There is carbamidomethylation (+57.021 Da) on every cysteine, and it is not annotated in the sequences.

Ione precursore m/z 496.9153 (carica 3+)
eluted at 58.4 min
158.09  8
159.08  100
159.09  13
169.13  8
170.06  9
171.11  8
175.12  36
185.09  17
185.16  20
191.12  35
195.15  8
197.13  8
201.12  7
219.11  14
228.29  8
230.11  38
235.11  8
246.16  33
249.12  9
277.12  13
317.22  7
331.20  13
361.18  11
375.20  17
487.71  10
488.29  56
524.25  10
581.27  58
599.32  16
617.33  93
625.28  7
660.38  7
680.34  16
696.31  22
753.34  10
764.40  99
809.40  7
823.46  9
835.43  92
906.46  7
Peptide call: LNHEMALVGYGER
Estimated probability: 99%
Could also be: none
Theoretical neutral mass: 1487.7191 Da | Share of listed intensity explained: 18% | Backbone bonds with an ion: 7 of 12 | Taxon: Bombyx mori | Observed mass: 1487.724 Da | Order not fixed by the main ion series: L1-M5, G11-E12
Assignments: [(175.12, "y1"), (361.18, "y3"), (524.25, "y4"), (581.27, "y5"), (680.34, "y6"), (625.28, "b5"), (696.31, "b6"), (809.40, "b7"), (158.09, "y1-NH3")]
Probably co-isolated: SAAFELEAR [z=2] - b2 159.08, b3 230.11, y2 246.16, y3 375.20, y4 488.29, y5 617.33, y6 764.40, y7 835.43

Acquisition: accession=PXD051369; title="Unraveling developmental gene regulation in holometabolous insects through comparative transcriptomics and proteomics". In terms of species, the sample is from Bombyx mori. For digestion, trypsin was used. Fragmentation: HCD; instrument: Orbitrap Exploris 480.